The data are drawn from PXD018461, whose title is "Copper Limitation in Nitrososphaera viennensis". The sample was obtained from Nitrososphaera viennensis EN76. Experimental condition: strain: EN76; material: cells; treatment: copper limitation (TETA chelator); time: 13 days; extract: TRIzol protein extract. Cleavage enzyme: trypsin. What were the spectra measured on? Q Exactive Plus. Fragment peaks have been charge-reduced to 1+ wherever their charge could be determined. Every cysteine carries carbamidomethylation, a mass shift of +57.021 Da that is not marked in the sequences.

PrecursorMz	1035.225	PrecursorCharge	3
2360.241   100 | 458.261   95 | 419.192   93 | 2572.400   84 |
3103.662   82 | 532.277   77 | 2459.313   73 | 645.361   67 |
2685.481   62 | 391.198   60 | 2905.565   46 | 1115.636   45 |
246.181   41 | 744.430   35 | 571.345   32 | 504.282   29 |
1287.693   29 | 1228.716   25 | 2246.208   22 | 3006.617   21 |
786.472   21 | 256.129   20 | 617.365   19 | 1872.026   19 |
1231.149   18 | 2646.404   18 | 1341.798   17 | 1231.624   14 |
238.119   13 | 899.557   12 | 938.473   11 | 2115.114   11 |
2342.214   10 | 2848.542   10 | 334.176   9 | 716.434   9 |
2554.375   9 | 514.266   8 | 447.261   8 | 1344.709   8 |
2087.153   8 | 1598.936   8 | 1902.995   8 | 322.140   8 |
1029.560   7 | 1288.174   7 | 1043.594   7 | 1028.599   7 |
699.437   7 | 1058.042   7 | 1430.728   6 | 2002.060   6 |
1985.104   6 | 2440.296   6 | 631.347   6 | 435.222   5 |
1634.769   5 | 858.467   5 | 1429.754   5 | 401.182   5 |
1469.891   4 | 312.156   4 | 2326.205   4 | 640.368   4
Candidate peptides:
- PTGYILVNCTLGSEEKIISEISKLPDVK, confident
Formula: C138H231N33O45S
Theoretical neutral mass: 3102.6523 Da
Share of listed intensity explained: 91%
Cleavages seen: 23 of 27
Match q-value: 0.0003
From protein: Putative transcriptional regulator, AsnC family (NVIE_029540, A0A060HW21)
Residues whose order the peaks leave open: G12-E14, P25-D26, V27-K28
Ions assigned:
2360.241,y21
458.261,y4
419.192,b4
2572.400,y23
3103.662,precursor
532.277,b5
2459.313,y22
645.361,b6
2685.481,y24
391.198,a4
2905.565,y26
1115.636,y10
246.181,y2
744.430,b7
571.345,y5
504.282,a5
1228.716,y11
2246.208,y20
3006.617,y27
786.472,y7
256.129,b3
617.365,a6
1872.026,y17
2646.404,b24
1341.798,y12
238.119,b3-H2O
899.557,y8
938.473,b17²⁺
2342.214,y21-H2O
2848.542,y25
334.176,int(GYI)
716.434,a7
2554.375,y23-H2O
514.266,b5-H2O
447.261,int(GYIL)
1598.936,y14
322.140,int(TGY)
1029.560,precursor-NH3³⁺
1043.594,y19²⁺
1028.599,y9
699.437,y6
1985.104,y18
435.222,int(TGYI)
1634.769,b15
858.467,b8
1429.754,b26²⁺
401.182,b4-H2O
1469.891,y13
312.156,int(PDV)